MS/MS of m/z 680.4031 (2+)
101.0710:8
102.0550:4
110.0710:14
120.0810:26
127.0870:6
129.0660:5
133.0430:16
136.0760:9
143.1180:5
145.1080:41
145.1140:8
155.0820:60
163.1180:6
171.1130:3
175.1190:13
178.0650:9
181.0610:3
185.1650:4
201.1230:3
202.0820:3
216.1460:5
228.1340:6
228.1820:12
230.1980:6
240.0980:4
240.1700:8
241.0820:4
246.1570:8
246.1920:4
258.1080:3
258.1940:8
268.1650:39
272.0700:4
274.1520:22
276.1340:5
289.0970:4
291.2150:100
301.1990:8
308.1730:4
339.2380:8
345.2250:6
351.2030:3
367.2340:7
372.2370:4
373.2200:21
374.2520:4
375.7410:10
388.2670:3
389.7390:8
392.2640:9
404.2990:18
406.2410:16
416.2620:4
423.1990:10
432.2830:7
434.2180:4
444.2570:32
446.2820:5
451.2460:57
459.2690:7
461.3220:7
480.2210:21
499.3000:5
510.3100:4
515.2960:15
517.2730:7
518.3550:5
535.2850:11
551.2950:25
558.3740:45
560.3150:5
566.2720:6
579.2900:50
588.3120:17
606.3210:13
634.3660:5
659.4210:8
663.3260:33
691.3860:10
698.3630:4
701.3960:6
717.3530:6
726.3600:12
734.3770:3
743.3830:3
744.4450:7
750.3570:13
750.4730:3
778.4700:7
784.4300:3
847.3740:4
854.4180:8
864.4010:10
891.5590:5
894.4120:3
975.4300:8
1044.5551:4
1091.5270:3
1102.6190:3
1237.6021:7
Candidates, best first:
1. (itraq4)-ISNELTPGIK(itraq4) (90%)
Modifications: an iTRAQ 4-plex tag on the N-terminus and an iTRAQ 4-plex tag on K10
Theoretical neutral mass: 1358.8013 Da
Error: -7.1 ppm
Intensity explained: 28%
Cleavages seen: 9 of 9
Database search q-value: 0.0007
Protein match: SPATA31 subfamily H member 1 (Spata31h1, A0A1W2P6U8)
Residues the ladder does not order: none
Peak assignments: {"102.0550": "immonium E", "145.1080": "whole tag", "230.1980": "a1", "258.1940": "b1", "268.1650": "int(PGI)", "291.2150": "y1", "345.2250": "b2", "404.2990": "y2", "459.2690": "b3", "461.3220": "y3", "558.3740": "y4", "560.3150": "a4", "588.3120": "b4", "659.4210": "y5", "701.3960": "b5", "784.4300": "b6-H2O", "1102.6190": "y9"}

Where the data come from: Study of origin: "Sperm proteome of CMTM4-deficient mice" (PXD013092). Derived from Mus musculus. Sample details: material: sperm; itraq mix: Cmtm4 knockout and wild type. Proteins were digested with trypsin. Spectra were acquired on Q Exactive.